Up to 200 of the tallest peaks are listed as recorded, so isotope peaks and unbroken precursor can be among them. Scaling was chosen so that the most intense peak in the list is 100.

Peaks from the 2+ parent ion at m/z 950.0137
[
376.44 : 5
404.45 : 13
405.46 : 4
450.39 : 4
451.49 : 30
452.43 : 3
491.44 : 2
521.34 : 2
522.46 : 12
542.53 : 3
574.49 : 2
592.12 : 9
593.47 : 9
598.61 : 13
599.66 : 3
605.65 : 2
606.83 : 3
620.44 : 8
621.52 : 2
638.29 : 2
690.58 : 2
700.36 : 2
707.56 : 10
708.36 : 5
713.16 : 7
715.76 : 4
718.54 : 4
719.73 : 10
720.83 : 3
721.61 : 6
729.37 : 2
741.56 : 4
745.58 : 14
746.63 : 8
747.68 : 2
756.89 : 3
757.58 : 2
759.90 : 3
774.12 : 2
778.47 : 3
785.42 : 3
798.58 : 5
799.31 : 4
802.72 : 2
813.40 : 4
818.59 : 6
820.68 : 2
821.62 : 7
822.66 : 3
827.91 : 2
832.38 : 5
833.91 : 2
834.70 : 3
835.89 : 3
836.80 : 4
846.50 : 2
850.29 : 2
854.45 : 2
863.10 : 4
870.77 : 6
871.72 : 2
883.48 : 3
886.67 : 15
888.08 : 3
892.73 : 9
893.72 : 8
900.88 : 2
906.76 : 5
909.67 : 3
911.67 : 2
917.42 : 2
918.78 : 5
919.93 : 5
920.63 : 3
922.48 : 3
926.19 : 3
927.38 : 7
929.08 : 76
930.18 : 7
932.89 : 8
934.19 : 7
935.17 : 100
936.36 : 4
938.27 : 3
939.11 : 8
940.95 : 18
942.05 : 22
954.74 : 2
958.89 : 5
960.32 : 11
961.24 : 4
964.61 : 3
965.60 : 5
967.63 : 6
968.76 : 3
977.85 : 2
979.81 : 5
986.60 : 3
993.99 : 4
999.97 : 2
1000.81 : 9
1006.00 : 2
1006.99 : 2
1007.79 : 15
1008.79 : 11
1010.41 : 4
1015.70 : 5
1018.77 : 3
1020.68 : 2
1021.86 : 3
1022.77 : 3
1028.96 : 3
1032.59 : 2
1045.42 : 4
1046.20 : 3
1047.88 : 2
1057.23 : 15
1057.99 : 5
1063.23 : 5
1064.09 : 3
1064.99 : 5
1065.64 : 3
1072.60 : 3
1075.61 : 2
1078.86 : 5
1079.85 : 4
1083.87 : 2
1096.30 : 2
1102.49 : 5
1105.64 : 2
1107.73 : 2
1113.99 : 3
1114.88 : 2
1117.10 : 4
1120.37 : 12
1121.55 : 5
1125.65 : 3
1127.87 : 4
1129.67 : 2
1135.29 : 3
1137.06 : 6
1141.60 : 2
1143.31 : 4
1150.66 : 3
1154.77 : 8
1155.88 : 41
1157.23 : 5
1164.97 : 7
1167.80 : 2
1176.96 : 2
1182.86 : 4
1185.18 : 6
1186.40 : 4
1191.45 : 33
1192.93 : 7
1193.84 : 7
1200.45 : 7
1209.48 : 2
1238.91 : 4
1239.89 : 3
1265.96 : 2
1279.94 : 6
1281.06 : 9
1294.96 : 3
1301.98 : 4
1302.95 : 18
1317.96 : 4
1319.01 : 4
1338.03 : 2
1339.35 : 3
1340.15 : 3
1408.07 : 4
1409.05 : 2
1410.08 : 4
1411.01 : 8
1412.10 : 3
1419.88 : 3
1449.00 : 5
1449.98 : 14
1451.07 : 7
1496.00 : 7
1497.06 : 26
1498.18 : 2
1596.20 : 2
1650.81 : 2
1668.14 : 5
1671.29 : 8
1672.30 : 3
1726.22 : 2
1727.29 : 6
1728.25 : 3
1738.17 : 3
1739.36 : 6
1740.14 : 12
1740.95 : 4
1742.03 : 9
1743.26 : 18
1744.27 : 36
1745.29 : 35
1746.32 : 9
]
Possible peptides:
- [TMTpro]-VSESNGEFFFK[TMTpro] 90%
Modified residues: a TMTpro tag on the N-terminus and a TMTpro tag on K11; Chemical formula: C76[13C]14H133N15[15N]4O25; Monoisotopic mass: 1898.0071 Da; Mass error: +3.0 ppm; Explained intensity: 12%; Neutral mass: 1898.013 Da
Peak assignments:
ion	m/z
a1	376.44
b1	404.45
b1+i	405.46
y1	451.49
y1+i	452.43
b2	491.44
y2	598.61
y2+i	599.66
b3	620.44
b3+i	621.52
b4	707.56
b4+i	708.36
y3	745.58
y3+i	746.63
b5	821.62
b5+i	822.66
y4	892.73
parent-18^2	940.95
b8	1154.77

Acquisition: Organism(s): Homo sapiens. Proteins were digested with trypsin. Fragmentation was carried out by CID. Fragments were measured at unit resolution, so match them within 0.5 m/z.